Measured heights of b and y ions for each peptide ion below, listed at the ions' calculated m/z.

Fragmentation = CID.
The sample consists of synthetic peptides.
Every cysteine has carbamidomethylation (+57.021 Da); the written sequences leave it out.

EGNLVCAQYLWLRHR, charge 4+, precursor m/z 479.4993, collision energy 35
175.119: 2 y1
187.071: 1 b2
194.459: 1 y4+++
234.643: 9 y3++
256.486: 1 y5+++
291.185: 2 y4++
294.180: 3 y6+++
301.114: 3 b3
312.178: 1 y2
348.535: 4 y7+++
384.225: 10 y5++
391.221: 9 y8+++
414.198: 16 b4
414.900: 20 y9+++
440.767: 24 y6++
513.267: 11 b5
522.299: 42 y7++
580.959: 2 b14+++
581.363: 2 y4
586.328: 48 y8++
595.982: 5 y14+++
621.846: 60 y9++
673.297: 5 b6
701.862: 100 y10++
744.334: 2 b7
751.396: 1 y11++
767.442: 1 y5
802.406: 1 b13++
864.959: 1 y13++
870.936: 1 b14++
872.393: 1 b8
880.526: 1 y6
893.470: 1 y14++
1035.456: 1 b9
1148.541: 1 b10

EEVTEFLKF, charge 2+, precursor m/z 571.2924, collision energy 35
166.086: 25 y1
259.092: 10 b2
294.181: 100 y2
342.192: 1 y5++
358.161: 5 b3
392.716: 4 y6++
407.265: 34 y3
442.250: 19 y7++
459.209: 2 b4
488.753: 17 b8++
506.771: 1 y8++
554.334: 92 y4
588.251: 5 b5
683.376: 36 y5
735.320: 4 b6
784.424: 54 y6
848.404: 37 b7
883.492: 22 y7
976.499: 30 b8
1012.535: 1 y8

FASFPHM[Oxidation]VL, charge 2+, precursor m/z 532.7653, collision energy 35
219.113: 37 b2
231.170: 2 y2
258.136: 1 y4++
306.145: 14 b3
344.166: 1 b6++
378.206: 3 y3
380.197: 1 y6++
417.684: 3 b7++
423.713: 29 y7++
453.213: 29 b4
459.231: 3 y8++
467.218: 79 b8++
515.265: 10 y4
550.266: 1 b5
612.317: 75 y5
687.325: 4 b6
759.386: 25 y6
834.360: 4 b7
846.418: 100 y7
917.455: 5 y8
933.429: 7 b8

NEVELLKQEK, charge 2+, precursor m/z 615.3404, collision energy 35
244.093: 31 b2
276.155: 6 y2
323.200: 1 y5++
343.161: 39 b3
379.742: 5 y6++
404.214: 16 y3
444.263: 6 y7++
472.204: 16 b4
493.798: 97 y8++
532.309: 41 y4
542.288: 2 b9++
558.319: 19 y9++
585.288: 19 b5
645.393: 40 y5
698.372: 17 b6
758.477: 51 y6
826.467: 2 b7
887.520: 100 y7
954.525: 9 b8
986.588: 64 y8
1083.568: 20 b9
1115.631: 1 y9

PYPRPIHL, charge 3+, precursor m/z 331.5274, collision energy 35
132.102: 4 y1
240.152: 1 y4++
257.642: 2 b4++
261.123: 13 b2
269.161: 2 y2
306.169: 1 b5++
318.203: 1 y5++
358.176: 3 b3
362.711: 2 b6++
366.729: 100 y6++
431.240: 20 b7++
448.261: 34 y7++
479.298: 2 y4
514.277: 1 b4
611.330: 1 b5
635.399: 1 y5
724.414: 1 b6
732.452: 1 y6

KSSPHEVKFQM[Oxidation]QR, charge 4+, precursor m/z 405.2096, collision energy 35
152.087: 1 b3++
152.092: 1 y2++
175.119: 2 y1
179.764: 1 b5+++
216.134: 1 b2
225.610: 1 y3++
269.143: 4 b5++
285.150: 1 y6+++
289.639: 1 y4++
298.500: 1 b8+++
303.166: 1 b3
303.178: 1 y2
318.173: 1 y7+++
333.664: 2 b6++
361.187: 1 y8+++
363.174: 3 y5++
383.198: 3 b7++
400.219: 1 b4
406.873: 4 y9+++
427.221: 5 y6++
439.220: 37 b11+++
439.224: 37 y10+++
447.246: 1 b8++
450.213: 2 y3
468.235: 9 y11+++
476.755: 19 y7++
497.245: 100 y12+++
537.278: 1 b5
541.277: 47 y8++
578.271: 2 y4
609.806: 4 y9++
658.327: 7 b11++
658.332: 7 y10++
666.321: 1 b6
701.848: 1 y11++
722.356: 1 b12++
725.340: 2 y5
765.389: 1 b7
853.435: 1 y6

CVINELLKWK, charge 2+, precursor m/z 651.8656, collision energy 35
260.106: 32 b2
333.192: 40 y2
344.231: 2 y5++
373.190: 17 b3
461.287: 30 y3
487.233: 11 b4
522.316: 25 y8++
571.850: 20 y9++
574.371: 38 y4
578.813: 23 b9++
616.276: 32 b5
687.455: 29 y5
729.360: 19 b6
816.498: 20 y6
842.444: 15 b7
930.541: 71 y7
970.539: 11 b8
1043.625: 100 y8
1142.693: 2 y9
1156.618: 37 b9